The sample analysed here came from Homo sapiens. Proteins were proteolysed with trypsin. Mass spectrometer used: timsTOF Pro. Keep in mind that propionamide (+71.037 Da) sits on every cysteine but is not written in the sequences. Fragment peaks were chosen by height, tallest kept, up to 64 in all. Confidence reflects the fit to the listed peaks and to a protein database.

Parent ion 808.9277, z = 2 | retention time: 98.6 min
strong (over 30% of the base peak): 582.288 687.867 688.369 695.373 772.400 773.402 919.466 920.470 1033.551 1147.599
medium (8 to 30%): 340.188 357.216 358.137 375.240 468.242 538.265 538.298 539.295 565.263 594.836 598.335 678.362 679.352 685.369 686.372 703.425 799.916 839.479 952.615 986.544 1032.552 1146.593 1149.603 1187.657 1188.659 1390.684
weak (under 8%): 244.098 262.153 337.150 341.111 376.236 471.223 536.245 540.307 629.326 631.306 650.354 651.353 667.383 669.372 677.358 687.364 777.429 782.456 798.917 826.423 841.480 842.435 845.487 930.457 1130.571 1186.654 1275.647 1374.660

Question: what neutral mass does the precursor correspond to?
Taking the proton mass 1.00728 off the m/z and then multiplying by 2 gives 1615.841 Da.

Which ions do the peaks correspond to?
y4 598.335, y5 669.372, y6 782.456, y7 839.479, y8 986.544, y9 1149.603, y11 2+ 687.867, b3 340.188, b4 468.242, b5 631.306, y11-NH3 2+ 679.352, b8-H2O 930.457, precursor-H2O 2+ 799.916, y11 2+ 13C 688.369

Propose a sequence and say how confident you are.
IEPQYFGLAYLFR (0.99)